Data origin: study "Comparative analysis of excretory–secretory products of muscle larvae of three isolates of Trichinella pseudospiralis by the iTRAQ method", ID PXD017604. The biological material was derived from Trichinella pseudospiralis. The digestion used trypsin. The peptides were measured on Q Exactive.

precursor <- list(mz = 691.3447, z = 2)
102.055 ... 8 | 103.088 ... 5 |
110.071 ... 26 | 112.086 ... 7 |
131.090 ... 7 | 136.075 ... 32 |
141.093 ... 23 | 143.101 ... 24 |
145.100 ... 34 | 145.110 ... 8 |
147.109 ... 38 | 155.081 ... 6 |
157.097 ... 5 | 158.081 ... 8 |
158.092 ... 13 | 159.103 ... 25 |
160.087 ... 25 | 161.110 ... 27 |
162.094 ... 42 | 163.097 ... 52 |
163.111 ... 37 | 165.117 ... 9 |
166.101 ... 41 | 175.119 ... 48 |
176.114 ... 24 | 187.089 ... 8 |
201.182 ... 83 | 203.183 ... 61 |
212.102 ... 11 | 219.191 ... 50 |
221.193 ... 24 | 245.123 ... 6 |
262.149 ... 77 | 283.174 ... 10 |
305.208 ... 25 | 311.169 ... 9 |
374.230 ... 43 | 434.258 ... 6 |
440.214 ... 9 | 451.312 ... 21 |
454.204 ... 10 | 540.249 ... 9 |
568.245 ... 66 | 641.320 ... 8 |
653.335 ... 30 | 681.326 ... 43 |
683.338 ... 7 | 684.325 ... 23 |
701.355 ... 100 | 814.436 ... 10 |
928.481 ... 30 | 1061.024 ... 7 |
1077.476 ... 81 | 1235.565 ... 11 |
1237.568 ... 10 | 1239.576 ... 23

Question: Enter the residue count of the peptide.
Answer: Length: 10 residues.

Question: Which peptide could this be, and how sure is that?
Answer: (+304.21)-C(+45.99)NLPGGVESR
Conf.: 98%

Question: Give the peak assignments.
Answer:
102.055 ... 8 imm. E | 103.088 ... 5 unknown |
110.071 ... 26 unknown | 112.086 ... 7 imm. R-NH3 |
131.090 ... 7 unknown | 136.075 ... 32 unknown |
141.093 ... 23 unknown | 143.101 ... 24 unknown |
145.100 ... 34 unknown | 145.110 ... 8 unknown |
147.109 ... 38 unknown | 155.081 ... 6 unknown |
157.097 ... 5 unknown | 158.081 ... 8 unknown |
158.092 ... 13 y1-NH3 | 159.103 ... 25 unknown |
160.087 ... 25 unknown | 161.110 ... 27 unknown |
162.094 ... 42 unknown | 163.097 ... 52 unknown |
163.111 ... 37 unknown | 165.117 ... 9 unknown |
166.101 ... 41 unknown | 175.119 ... 48 y1 |
176.114 ... 24 unknown | 187.089 ... 8 unknown |
201.182 ... 83 unknown | 203.183 ... 61 unknown |
212.102 ... 11 PGG internal | 219.191 ... 50 unknown |
221.193 ... 24 unknown | 245.123 ... 6 y2-NH3 |
262.149 ... 77 y2 | 283.174 ... 10 unknown |
305.208 ... 25 intact tag | 311.169 ... 9 PGGV internal |
374.230 ... 43 unknown | 434.258 ... 6 unknown |
440.214 ... 9 PGGVE internal | 451.312 ... 21 unknown |
454.204 ... 10 b1 | 540.249 ... 9 a2 |
568.245 ... 66 b2 | 641.320 ... 8 unknown |
653.335 ... 30 a3 | 681.326 ... 43 b3 |
683.338 ... 7 y7-H2O | 684.325 ... 23 y7-NH3 |
701.355 ... 100 y7 | 814.436 ... 10 y8 |
928.481 ... 30 y9 | 1061.024 ... 7 unknown |
1077.476 ... 81 unknown | 1235.565 ... 11 unknown |
1237.568 ... 10 unknown | 1239.576 ... 23 unknown

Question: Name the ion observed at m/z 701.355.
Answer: What appears at m/z 701.355 is y7, namely the last 7 residues (PGGVESR), charge 1+.

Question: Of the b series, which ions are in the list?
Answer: b1, b2 and b3.

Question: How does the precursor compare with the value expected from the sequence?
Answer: The calculated m/z comes out at 691.3471, for an error of -3.5 ppm.